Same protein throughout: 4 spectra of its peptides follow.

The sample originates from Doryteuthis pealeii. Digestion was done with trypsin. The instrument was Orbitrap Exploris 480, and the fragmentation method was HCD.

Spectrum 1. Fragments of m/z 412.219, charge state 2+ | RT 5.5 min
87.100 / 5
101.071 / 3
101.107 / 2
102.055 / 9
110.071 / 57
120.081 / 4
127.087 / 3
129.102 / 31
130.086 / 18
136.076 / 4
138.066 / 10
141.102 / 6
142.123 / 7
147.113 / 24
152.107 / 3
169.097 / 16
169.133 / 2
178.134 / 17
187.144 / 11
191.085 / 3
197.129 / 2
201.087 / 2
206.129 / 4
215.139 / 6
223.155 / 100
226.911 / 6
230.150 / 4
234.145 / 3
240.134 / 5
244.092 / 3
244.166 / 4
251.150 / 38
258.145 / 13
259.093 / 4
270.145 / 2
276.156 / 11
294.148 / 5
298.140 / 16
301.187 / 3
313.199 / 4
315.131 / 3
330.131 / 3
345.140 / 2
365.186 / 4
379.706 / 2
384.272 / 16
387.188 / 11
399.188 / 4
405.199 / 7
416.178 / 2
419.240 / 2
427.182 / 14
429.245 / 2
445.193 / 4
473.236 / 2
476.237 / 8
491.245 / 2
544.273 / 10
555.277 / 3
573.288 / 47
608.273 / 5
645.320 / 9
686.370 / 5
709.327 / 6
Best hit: HIPAEEK
P(correct): 99%
Peak identities: 101.107 [imm(K)], 102.055 [imm(E)], 110.071 [imm(H)], 129.102 [y1-18], 130.086 [y1-17], 141.102 [internal PA-28], 147.113 [y1], 169.097 [internal PA], 201.087 [internal AE], 223.155 [a2], 251.150 [b2], 258.145 [y2-18], 259.093 [internal EE], 276.156 [y2], 298.140 [internal PAE], 330.131 [internal AEE], 387.188 [y3-18], 405.199 [y3], 419.240 [b4], 427.182 [internal PAEE], 476.237 [y4], 555.277 [y5-18], 573.288 [y5], 686.370 [y6]

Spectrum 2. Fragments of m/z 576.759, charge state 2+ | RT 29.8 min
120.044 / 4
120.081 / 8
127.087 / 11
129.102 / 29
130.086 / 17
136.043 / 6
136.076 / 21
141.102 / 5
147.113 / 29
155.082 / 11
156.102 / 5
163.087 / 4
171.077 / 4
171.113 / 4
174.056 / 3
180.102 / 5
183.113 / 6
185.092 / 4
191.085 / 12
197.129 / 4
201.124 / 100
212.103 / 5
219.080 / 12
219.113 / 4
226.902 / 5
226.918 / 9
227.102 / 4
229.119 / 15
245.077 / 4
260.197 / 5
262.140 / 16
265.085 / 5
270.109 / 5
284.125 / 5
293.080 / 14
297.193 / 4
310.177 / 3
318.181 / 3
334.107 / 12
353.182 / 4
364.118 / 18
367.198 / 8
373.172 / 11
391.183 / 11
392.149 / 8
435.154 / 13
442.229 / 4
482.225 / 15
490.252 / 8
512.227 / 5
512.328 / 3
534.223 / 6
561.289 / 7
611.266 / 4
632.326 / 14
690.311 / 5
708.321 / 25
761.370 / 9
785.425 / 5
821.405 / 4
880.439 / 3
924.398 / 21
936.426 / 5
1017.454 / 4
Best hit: DIM[+31.9898]EAAVEDK
P(correct): 90%
Peak identities: 129.102 [y1-18], 130.086 [y1-17], 147.113 [y1], 171.113 [internal AV], 201.124 [a2], 229.119 [b2], 245.077 [internal ED], 262.140 [y2], 265.085 [internal M[+31.9898]E-28], 293.080 [internal M[+31.9898]E], 364.118 [internal M[+31.9898]EA], 373.172 [y3-18], 391.183 [y3], 392.149 [b3], 435.154 [internal M[+31.9898]EAA], 490.252 [y4], 561.289 [y5], 632.326 [y6], 761.370 [y7], 924.398 [y8]

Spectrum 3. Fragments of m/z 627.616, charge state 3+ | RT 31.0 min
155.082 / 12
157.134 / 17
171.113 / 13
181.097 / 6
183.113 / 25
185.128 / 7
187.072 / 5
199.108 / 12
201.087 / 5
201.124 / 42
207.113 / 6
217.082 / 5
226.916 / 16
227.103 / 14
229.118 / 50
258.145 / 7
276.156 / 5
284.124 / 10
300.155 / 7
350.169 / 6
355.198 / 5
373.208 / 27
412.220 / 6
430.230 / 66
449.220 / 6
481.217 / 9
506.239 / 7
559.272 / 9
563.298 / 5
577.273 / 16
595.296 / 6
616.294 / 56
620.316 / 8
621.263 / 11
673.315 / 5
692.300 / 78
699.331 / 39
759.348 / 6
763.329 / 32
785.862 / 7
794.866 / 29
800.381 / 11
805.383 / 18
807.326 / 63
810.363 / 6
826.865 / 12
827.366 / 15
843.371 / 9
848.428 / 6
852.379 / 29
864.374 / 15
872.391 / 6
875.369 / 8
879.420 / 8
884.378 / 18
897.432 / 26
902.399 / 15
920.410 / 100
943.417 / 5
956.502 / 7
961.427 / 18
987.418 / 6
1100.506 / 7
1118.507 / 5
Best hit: LDAYRADDPTM[+15.9949]GEGPQ[+0.9840]K
P(correct): 99%
Peak identities: 155.082 [internal GP], 171.113 [internal PT-28], 181.097 [internal PT-18], 187.072 [internal DA], 199.108 [internal PT], 201.124 [a2], 227.103 [internal PQ[+0.9840]], 229.118 [b2], 258.145 [y2-18], 276.156 [y2], 284.124 [internal EGP], 300.155 [b3], 355.198 [y3-18], 373.208 [y3], 412.220 [y4-18], 430.230 [y4], 449.220 [y9-64^2], 481.217 [y9^2], 506.239 [internal DAYR], 559.272 [y5], 616.294 [y6], 699.331 [y7-64], 763.329 [y7], 794.866 [y15-64^2], 800.381 [y8-64], 805.383 [b7], 826.865 [y15^2], 827.366 [y15^2 M+1], 852.379 [y16-64^2], 864.374 [y8], 875.369 [y16-18^2], 884.378 [y16^2], 897.432 [y9-64], 902.399 [b8-18], 920.410 [b8], 943.417 [y9-18], 961.427 [y9], 1100.506 [b10-18], 1118.507 [b10]

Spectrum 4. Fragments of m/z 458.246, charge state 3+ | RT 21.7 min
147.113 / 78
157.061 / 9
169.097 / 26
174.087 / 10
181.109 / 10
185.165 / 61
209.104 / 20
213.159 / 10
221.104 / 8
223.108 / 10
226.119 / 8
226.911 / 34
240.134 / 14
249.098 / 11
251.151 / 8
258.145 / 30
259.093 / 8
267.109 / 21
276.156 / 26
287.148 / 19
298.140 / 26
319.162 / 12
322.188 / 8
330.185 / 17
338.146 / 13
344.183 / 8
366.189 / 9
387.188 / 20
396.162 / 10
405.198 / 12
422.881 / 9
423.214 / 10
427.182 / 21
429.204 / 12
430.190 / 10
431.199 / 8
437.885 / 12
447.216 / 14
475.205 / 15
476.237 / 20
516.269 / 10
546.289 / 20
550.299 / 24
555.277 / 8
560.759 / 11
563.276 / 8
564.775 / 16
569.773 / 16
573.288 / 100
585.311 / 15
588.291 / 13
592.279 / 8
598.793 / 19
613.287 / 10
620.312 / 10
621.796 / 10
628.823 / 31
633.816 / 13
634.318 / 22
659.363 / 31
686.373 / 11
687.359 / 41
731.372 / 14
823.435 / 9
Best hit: LVQ[+0.9840]HAHIPAEEK
P(correct): 98%
Peak identities: 147.113 [y1], 169.097 [internal PA], 181.109 [internal HA-28], 185.165 [a2], 209.104 [internal HA], 213.159 [b2], 240.134 [b4^2], 251.151 [internal HI], 258.145 [y2-18], 259.093 [internal EE], 267.109 [internal Q[+0.9840]H], 276.156 [y2], 287.148 [y5^2], 298.140 [internal PAE], 322.188 [internal AHI], 338.146 [internal Q[+0.9840]HA], 344.183 [b6^2], 387.188 [y3-18], 405.198 [y3], 427.182 [internal PAEE], 475.205 [internal Q[+0.9840]HAH], 476.237 [y4], 516.269 [y9^2], 550.299 [b5], 555.277 [y5-18], 573.288 [y5], 659.363 [a6], 686.373 [y6], 687.359 [b6], 823.435 [y7]

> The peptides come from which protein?
Sec1-like protein (O62547).

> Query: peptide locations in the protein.
LDAYRADDPTMGEGPQK (206-222), LVQHAHIPAEEK (424-435), HIPAEEK (429-435), DIMEAAVEDK (486-495).

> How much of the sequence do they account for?
That is 39 of 591 residues, so 7%.